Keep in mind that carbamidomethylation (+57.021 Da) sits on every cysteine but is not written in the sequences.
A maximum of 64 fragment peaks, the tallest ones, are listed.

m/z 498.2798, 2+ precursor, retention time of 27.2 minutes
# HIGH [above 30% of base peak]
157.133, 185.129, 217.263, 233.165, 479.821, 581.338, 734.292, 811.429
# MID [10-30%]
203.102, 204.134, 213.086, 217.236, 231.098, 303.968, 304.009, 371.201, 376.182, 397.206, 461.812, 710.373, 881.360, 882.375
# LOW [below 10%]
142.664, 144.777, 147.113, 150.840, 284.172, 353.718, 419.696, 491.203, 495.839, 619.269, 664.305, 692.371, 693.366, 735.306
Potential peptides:
- ALTEPLSHK, very strong
Elemental formula: C44H74N12O14; From protein: Ubiquinol-cytochrome c reductase core protein 2a (uqcrc2a, F1QJE0); Protein positions: 25-33; Protein's organism: Danio rerio; Order not fixed by the main ion series: A1-L2, P5-L6
Assigned peaks: 147.113: y1 | 157.133: a2 | 185.129: b2 | 203.102: internal-TE-CO | 213.086: internal-TE-H2O | 231.098: internal-TE | 284.172: y2 | 371.201: y3 | 397.206: b4-H2O | 581.338: y5 | 692.371: y6-H2O | 693.366: y6-NH3 | 710.373: y6 | 811.429: y7

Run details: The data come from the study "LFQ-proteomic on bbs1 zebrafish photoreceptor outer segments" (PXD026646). Taxon: Danio rerio. Sample details: material: photoreceptor outer segments (retina); genotype: wild type sibling; time: adult, 5 months; extract: sucrose gradient enriched outer segments. The proteins underwent trypsin digestion. Instrument and fragmentation method: Q Exactive HF, HCD.